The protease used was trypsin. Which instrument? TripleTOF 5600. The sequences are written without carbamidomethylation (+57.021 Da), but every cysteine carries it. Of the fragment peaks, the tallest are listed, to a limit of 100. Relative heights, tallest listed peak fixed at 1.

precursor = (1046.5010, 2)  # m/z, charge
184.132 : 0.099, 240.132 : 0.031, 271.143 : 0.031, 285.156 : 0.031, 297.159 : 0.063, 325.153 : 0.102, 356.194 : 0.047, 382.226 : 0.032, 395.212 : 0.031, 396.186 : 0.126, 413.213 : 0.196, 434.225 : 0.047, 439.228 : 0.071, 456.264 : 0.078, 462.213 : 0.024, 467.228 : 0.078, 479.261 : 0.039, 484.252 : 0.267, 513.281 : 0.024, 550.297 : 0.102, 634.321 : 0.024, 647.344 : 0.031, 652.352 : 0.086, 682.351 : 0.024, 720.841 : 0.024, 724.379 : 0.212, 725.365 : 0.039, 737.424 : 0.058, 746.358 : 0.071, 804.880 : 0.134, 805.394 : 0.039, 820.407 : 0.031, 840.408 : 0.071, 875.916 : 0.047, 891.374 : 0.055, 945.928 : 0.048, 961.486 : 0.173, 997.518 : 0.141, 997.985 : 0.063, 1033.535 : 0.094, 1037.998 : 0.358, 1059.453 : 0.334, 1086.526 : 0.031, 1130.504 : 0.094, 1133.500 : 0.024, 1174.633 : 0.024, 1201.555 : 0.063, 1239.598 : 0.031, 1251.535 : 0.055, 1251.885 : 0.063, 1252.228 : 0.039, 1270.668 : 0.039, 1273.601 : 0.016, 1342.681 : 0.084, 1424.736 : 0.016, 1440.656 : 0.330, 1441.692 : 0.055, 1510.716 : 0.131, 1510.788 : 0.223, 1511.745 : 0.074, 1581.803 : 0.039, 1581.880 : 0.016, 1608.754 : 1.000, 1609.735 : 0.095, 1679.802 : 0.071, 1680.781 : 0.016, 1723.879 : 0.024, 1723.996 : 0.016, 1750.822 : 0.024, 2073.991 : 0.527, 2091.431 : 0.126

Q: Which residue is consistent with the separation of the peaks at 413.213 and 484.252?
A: Here the gap is 71.039, a match for alanine (A) with its residue mass of 71.037.

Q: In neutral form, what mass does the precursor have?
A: Using (m/z − 1.00728) × 2, the mass is 2090.987 Da.

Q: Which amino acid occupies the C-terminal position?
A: R (arginine).

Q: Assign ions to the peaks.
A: {"y4": 456.26, "y5 +G": 513.28, "y8 +PGG": 724.38, "y9 +S(+79.97)": 891.37, "y11 +PA": 1059.45, "y12 +A": 1130.50, "y13 +A": 1201.56, "y16 +PAA": 1440.66, "y16^2": 720.84, "y18 +PA": 1608.75, "y18^2": 804.88, "y19 +A": 1679.80, "y19^2": 840.41, "y20 +A": 1750.82, "y20^2": 875.92, "b3 +QAA": 271.14, "b5 +AA": 413.21, "b6 +A": 484.25, "b8 +PA": 652.35, "b13": 1033.54, "y4-17": 439.23, "y11-98": 961.49, "y16-98": 1342.68, "y18-98": 1510.79, "y19-98": 1581.80, "y21-98": 1723.88, "b4-17": 325.15, "b5-17": 396.19, "b6-17": 467.23, "b8-18": 634.32, "b16-98": 1270.67, "b18-98": 1424.74, "prec-98^2": 997.52, "prec-17^2": 1038.00, "AAAA internal": 285.16, "PAPAAA internal": 479.26}

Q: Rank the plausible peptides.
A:
#1 QAAAAAPAPAAAAPAS(+79.97)PGGGPSPR (confidence 99%)

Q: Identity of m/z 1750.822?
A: mz=1750.822; ion=y20; description=the last 20 residues (AAPAPAAAAPASPGGGPSPR), charge 1+